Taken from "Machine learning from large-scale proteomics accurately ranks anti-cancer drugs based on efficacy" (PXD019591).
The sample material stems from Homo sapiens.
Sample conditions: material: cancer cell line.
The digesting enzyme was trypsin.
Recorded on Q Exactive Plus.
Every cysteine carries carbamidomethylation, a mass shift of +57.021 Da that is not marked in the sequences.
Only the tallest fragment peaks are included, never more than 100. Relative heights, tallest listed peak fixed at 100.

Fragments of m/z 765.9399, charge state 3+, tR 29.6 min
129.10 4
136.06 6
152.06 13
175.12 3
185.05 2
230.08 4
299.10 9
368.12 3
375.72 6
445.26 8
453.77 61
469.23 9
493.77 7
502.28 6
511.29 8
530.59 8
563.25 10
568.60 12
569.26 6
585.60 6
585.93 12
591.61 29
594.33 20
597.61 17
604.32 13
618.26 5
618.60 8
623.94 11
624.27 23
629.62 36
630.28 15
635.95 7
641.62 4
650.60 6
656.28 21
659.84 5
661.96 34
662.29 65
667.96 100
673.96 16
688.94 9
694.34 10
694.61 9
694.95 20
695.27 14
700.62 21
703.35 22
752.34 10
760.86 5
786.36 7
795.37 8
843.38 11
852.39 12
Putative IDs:
1. DNS(+79.97)NS(+79.97)DS(+79.97)EGEDRRPAGPPR [98%]
Formula: C79H129N30O44P3 | Monoisotopic mass: 2294.7992 Da | Matched intensity: 21% | Protein match: NFATC2-interacting protein (NFATC2IP, Q8NCF5) | Residues: 86-104 | Precursor neutral mass: 2294.798 Da | Residues whose order the peaks leave open: D1-N2, S3-E8, G9-E10, P14-P18
Identified fragments:
  175.12 y1
  230.08 b2
  299.10 b3-H3PO4
  375.72 y7++
  445.26 y8-NH3++
  453.77 y8++
  502.28 y9-H2O++
  511.29 y9++
  594.33 y6
  604.32 y11++
  659.84 y12-H2O++
  703.35 y13-H3PO4++
  760.86 y14-H3PO4++